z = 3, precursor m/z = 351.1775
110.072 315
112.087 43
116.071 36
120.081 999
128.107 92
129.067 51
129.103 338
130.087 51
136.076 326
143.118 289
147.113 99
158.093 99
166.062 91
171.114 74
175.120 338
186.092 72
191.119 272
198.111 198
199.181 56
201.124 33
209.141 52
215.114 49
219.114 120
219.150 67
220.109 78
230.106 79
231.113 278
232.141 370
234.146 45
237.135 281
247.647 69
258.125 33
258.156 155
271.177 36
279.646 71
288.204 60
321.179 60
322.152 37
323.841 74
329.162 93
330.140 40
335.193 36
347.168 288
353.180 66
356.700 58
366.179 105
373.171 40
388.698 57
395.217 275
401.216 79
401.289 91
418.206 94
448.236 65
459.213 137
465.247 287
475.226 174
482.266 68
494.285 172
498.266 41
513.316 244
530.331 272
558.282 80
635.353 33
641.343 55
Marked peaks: 175.120 is y1, 322.152 is y2, 459.213 is y3, 230.106 is y3(2+), 558.282 is y4, 279.646 is y4(2+), 353.180 is y5(2+), 388.698 is y6(2+), 347.168 is b3, 158.093 is y1-17, 258.156 is y2-64, 395.217 is y3-64, 198.111 is y3-64(2+), 494.285 is y4-64, 247.647 is y4-64(2+), 321.179 is y5-64(2+), 356.700 is y6-64(2+), 258.125 is b2-18, 329.162 is b3-18, 330.140 is b3-17, 366.179 is int(FAF), 465.247 is int(FAFV), 110.072 is immonium H, 112.087 is immonium R-17, 120.081 is immonium F
Shortlist:
- QFAFVHM(ox)R (secure, 99%)
Modified residues: oxidation on M7; Molecular formula: C48H70N14O11S; Error: +3.6 ppm; Cleavages seen: 6 of 7; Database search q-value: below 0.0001; From protein: RNA-binding protein 14 (RBM14, Q96PK6); Protein positions: 36-43; Organism: Homo sapiens

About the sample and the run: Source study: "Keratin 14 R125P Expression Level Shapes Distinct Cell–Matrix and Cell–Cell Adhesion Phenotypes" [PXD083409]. Biological source: Homo sapiens. The sample: material: integrin adhesion complexes from keratinocytes; time: 72 h culture; extract: DTBP-crosslinked integrin adhesion complex isolation, in-gel trypsin digestion. Proteins were cut into peptides with trypsin. Acquisition was done on Q Exactive HF.